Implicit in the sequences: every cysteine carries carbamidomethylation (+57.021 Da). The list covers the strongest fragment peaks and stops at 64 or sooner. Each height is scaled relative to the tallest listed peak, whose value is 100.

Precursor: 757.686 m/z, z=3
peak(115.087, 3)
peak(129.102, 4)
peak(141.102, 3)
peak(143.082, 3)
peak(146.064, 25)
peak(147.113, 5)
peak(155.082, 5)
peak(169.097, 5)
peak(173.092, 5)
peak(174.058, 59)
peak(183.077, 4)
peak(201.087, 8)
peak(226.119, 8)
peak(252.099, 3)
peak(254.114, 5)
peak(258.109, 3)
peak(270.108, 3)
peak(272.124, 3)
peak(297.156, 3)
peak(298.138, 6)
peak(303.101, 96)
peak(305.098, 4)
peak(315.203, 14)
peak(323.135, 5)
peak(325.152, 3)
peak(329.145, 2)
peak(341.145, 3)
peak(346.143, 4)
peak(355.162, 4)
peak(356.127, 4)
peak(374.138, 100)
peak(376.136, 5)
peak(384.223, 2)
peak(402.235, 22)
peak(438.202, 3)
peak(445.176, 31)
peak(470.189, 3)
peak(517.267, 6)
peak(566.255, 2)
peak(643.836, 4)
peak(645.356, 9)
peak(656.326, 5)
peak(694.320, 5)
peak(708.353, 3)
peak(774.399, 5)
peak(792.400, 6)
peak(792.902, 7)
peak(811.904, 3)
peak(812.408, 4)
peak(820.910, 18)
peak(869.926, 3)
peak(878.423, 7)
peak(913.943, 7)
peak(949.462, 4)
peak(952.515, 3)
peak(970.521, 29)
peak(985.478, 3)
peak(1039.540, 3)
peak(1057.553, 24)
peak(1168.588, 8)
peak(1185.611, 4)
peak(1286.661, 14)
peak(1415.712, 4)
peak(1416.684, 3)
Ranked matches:
  (+42.01)-MEAAADGPAETQSPVEKDSPAK - high, 99%
Molecular formula: C94H151N25O38S
Intensity explained: 93%
Neutral mass: 2270.036 Da
Fragment assignments: 374.138 is b3 | 303.101 is b2 | 174.058 is b1 | 445.176 is b4 | 970.521 is y9 | 146.064 is a1 | 1057.553 is y10 | 402.235 is y4 | 820.910 is y16(2+) | 315.203 is y3 | 1286.661 is y12 | 645.356 is y6 | 201.087 is int(EA) | 226.119 is int(GPA) | 1168.588 is y11-NH3 | 792.902 is y15(2+)+i | 878.423 is y17(2+) | 913.943 is y18(2+) | 792.400 is y15(2+) | 517.267 is y5 | 298.138 is int(PAE) | 169.097 is int(PA) | 254.114 is int(EAA-H2O) | 173.092 is int(EA-CO) | 155.082 is int(GP) | 774.399 is y7 | 656.326 is int(PVEKDS) | 147.113 is y1 | 355.162 is int(GPAE) | 949.462 is y19(2+) | 183.077 is int(EA-H2O) | 812.408 is y16-H2O(2+)+i | 1185.611 is y11 | 346.143 is a3 | 1415.712 is y13 | 356.127 is b3-H2O | 129.102 is y1-H2O | 643.836 is y12(2+) | 952.515 is y9-H2O | 143.082 is int(AA) | 272.124 is int(EAA) | 708.353 is y13(2+) | 341.145 is int(ADGP) | 270.108 is int(DGP) | 258.109 is int(AAD) | 811.904 is y16-H2O(2+) | 141.102 is int(PA-CO) | 115.087 is int(AA-CO) | 1039.540 is y10-H2O | 384.223 is y4-H2O | 329.145 is int(AAAD)

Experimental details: Sample organism: Homo sapiens. The proteins were cleaved with trypsin. Frag. method: HCD.